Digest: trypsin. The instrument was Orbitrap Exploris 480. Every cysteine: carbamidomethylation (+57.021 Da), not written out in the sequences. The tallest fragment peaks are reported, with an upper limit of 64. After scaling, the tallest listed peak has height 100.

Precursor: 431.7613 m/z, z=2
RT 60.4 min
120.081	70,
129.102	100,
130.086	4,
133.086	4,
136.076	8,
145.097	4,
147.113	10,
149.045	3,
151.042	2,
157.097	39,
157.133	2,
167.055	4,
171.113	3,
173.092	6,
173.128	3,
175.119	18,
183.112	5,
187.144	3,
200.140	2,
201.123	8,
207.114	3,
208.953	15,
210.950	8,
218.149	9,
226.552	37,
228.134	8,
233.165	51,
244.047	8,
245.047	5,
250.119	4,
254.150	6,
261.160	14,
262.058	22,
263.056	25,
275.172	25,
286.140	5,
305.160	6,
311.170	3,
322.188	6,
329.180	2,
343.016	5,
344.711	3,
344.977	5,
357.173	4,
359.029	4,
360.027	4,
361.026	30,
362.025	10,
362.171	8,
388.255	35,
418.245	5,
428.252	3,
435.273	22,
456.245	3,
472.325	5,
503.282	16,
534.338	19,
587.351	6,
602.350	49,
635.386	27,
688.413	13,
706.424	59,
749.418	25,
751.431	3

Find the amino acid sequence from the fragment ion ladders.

The precursor m/z of 431.7613 at charge 2+ translates to a neutral mass of 861.508 Da.

y ladder, read from the C-terminal end, beginning with water plus a proton (19.018):
y1 175.119: +156.101 = R
y2 322.188: +147.069 = F
y3 435.273: +113.085 = L/I
y4 534.338: +99.065 = V
y5 635.386: +101.048 = T
y6 706.424: +71.038 = A
Step from the final y ion to the whole peptide (MH+): 156.09 = perhaps R, or G + V (order unknown)

b series, N-terminal end first, starting from the mass of a proton (1.007):
b? 157.097: +156.090 = perhaps R, or G + V (order unknown)
b? 228.134: +71.037 = A
b? 329.180: +101.046 = T
b? 428.252: +99.072 = V
Remaining mass between the last b ion and MH+ - H2O: 416.25 = a stretch of undetermined residues

Result: (156.090 Da)ATVLFR, incomplete where a mass is shown. L stands for leucine or isoleucine, which have the same mass.

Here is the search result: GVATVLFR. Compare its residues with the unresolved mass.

156.090: GV, 156.090 by calculation
Whole peptide: calculated 861.507 Da, measured 861.508.

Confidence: 99%
Annotated peaks:
ion	m/z
a2	129.102
immonium F	120.081
y6	706.424
int. LF-CO	233.165
b2	157.097
y5	635.386
y3	435.273
y4	534.338
y1	175.119
int. LF	261.160
b3	228.134
int. TV	201.123
y2	322.188
int. AT	173.092
y2-NH3	305.160
y3-NH3	418.245
int. TV-H2O	183.112
int. AT-CO	145.097
int. TV-CO	173.128
b4-H2O	311.170
y6-H2O(2+)	344.711
b5	428.252
int. VA	171.113
a3	200.140
b4	329.180